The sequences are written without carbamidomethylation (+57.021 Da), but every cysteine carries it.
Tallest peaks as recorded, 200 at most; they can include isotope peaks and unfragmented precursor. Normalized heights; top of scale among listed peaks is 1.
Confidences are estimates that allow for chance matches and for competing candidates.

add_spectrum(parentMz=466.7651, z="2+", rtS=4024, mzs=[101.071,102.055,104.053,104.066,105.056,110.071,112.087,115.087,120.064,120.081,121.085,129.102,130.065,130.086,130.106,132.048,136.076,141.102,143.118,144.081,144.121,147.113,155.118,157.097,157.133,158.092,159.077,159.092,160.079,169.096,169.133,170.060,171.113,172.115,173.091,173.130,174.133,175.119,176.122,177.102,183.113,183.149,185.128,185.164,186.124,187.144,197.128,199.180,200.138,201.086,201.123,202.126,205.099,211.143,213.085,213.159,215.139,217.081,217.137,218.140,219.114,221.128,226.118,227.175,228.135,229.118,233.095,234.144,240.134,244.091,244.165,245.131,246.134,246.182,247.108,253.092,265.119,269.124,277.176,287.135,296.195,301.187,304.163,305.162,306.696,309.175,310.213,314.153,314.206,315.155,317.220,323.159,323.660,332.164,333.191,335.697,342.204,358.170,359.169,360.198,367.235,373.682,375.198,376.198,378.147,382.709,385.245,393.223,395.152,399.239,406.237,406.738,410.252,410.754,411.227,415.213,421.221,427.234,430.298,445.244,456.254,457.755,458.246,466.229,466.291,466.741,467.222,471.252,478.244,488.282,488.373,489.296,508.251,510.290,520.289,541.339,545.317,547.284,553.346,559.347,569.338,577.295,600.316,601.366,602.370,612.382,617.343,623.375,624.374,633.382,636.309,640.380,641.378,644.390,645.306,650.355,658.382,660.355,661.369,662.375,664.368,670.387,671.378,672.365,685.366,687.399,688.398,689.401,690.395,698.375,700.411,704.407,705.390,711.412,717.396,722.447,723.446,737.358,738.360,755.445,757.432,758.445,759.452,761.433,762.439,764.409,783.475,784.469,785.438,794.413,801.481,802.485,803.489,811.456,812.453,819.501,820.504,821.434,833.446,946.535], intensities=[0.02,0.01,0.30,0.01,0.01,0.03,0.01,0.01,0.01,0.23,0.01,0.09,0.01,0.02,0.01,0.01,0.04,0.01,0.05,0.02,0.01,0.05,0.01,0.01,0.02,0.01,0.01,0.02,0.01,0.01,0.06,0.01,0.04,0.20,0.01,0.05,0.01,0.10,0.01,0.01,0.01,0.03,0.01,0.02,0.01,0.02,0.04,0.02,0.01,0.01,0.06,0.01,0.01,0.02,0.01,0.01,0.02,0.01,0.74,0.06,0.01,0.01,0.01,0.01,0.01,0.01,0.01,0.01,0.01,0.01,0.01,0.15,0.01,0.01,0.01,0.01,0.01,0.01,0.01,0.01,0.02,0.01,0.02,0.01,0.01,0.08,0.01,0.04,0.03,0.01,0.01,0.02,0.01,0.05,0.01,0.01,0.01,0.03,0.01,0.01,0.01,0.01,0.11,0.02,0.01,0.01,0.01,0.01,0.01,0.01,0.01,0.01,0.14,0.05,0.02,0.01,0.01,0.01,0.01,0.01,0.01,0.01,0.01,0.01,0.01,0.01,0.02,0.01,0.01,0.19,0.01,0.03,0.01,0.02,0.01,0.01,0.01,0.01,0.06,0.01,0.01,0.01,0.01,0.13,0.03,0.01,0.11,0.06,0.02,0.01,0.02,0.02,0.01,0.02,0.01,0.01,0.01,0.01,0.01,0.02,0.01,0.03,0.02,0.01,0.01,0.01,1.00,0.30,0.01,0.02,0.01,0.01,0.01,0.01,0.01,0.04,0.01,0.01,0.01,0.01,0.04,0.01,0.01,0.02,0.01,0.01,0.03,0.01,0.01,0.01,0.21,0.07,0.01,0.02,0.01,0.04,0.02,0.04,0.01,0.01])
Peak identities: {"175.119": "y1+", "304.163": "y2+", "375.198": "y3+", "488.282": "y4+", "601.366": "y5+", "301.187": "y5++", "688.398": "y6+", "801.481": "y7+", "245.131": "b2+", "332.164": "b3+", "445.244": "b4+", "158.092": "y1-NH3+", "287.135": "y2-NH3+", "358.170": "y3-NH3+", "471.252": "y4-NH3+", "670.387": "y6-H2O+", "671.378": "y6-NH3+", "335.697": "y6-H2O++", "783.475": "y7-H2O+", "314.153": "b3-H2O+", "427.234": "b4-H2O+", "217.137": "a2+", "457.755": "p-H2O++", "157.133": "internal LA-CO", "173.091": "internal AE-CO", "173.130": "internal LS-CO", "183.113": "internal LS-H2O", "185.128": "internal LA", "199.180": "internal LL-CO", "201.086": "internal AE", "201.123": "internal LS", "227.175": "internal LL", "296.195": "internal LSL-H2O", "314.206": "internal LSL", "385.245": "internal SLLA", "102.055": "imm E", "104.053": "imm M", "112.087": "imm R-NH3", "105.056": "imm M isotope", "174.133": "internal LS-CO isotope", "176.122": "y1+ isotope", "202.126": "internal LS isotope", "218.140": "a2+ isotope", "246.134": "b2+ isotope", "315.155": "b3-H2O+ isotope", "376.198": "y3+ isotope", "602.370": "y5+ isotope", "689.401": "y6+ isotope", "802.485": "y7+ isotope", "803.489": "y7+ 2nd isotope"}
What it could be:
- MLSLLAER - 99%
Modifications: none
Monoisotopic mass: 931.5161 Da
Precursor error: -0.5 ppm
Intensity explained: 59%
Bond coverage: 7 of 7
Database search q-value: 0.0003
Observed mass: 931.516 Da
Order not shown by the fragments: none
Further peaks fit a co-eluting peptide: IGFPVM[Oxidation]VR, charge 2, m/z 467.76; its peaks: b2+ 171.113, y3+ 421.221, y4+ 520.289, y5+ 617.343, y6+ 764.409, y7+ 821.434

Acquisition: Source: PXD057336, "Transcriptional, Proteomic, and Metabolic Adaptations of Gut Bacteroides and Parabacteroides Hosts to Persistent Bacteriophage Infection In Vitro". The sample was digested using trypsin. Data were collected with HCD fragmentation on Orbitrap Exploris 480.